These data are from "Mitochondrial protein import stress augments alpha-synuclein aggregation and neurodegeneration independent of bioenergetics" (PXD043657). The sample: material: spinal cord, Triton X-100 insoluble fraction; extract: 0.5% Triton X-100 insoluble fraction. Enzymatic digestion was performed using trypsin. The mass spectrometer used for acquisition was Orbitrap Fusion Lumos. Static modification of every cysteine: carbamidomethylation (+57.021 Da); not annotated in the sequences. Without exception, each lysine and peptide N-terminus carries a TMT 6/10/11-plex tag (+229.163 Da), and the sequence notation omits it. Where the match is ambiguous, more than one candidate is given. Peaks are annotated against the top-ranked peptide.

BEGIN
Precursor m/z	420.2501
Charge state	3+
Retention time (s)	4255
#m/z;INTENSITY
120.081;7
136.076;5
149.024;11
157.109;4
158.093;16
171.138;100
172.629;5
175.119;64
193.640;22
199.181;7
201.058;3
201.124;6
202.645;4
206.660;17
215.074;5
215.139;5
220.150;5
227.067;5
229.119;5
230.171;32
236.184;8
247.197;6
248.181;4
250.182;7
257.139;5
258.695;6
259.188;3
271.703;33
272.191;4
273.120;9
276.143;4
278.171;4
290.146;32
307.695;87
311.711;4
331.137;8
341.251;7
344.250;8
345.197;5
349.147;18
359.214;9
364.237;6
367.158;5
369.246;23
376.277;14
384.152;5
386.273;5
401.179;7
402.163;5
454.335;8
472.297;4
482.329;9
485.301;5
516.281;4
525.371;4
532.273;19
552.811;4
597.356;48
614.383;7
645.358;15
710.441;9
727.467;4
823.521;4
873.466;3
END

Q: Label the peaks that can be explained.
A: [(157.109, "y1-H2O"), (158.093, "y1-NH3"), (175.119, "y1"), (230.171, "tag ion"), (307.695, "b3²⁺"), (345.197, "b1"), (364.237, "b4²⁺"), (532.273, "y4"), (597.356, "b3-NH3"), (614.383, "b3"), (645.358, "y5"), (710.441, "b4-NH3"), (727.467, "b4")]

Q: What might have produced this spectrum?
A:
1. DRLIEVER | strong, 85%
2. another sequence or form | very weak, 15%

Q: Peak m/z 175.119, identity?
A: The peak at m/z 175.119 is the ion y1, which here means the last residue (R), charge 1+.

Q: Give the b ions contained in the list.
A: b1, b3 and b4.